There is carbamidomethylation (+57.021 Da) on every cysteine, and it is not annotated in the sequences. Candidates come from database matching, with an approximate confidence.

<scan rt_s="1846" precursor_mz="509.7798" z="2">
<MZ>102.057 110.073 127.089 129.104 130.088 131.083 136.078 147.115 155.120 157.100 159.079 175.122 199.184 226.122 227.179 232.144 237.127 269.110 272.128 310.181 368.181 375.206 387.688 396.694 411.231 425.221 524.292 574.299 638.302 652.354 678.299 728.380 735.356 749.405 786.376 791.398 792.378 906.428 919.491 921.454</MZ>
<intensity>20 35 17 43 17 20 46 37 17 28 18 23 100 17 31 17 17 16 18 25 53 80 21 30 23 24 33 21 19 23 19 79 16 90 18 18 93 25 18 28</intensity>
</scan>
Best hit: LLGPTNTM[+15.9949]R
How sure: 0.99
Next best: none close
Mods: oxidation on M8 | Molecular formula: C42H75N13O14S | Calculated monoisotopic mass: 1017.5277 Da | Precursor neutral mass: 1017.545 Da
Matched peaks: y1 175.122 | a2 199.184 | b2 227.179 | y6²⁺ 368.181 | y7-H2O²⁺ 387.688 | y7²⁺ 396.694 | y5-CH4SO 574.299 | y5 638.302 | y7-CH4SO 728.380 | y6 735.356 | y7 792.378

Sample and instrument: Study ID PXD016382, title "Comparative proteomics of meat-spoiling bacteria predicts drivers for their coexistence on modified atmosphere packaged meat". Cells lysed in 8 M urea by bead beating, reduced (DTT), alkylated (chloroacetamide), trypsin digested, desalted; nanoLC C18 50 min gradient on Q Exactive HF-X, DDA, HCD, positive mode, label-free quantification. Sample conditions: material: bacterial cells; medium: meat simulation medium; time: exponential growth phase. Digested with trypsin. Which instrument and fragmentation? Q Exactive HF-X and HCD.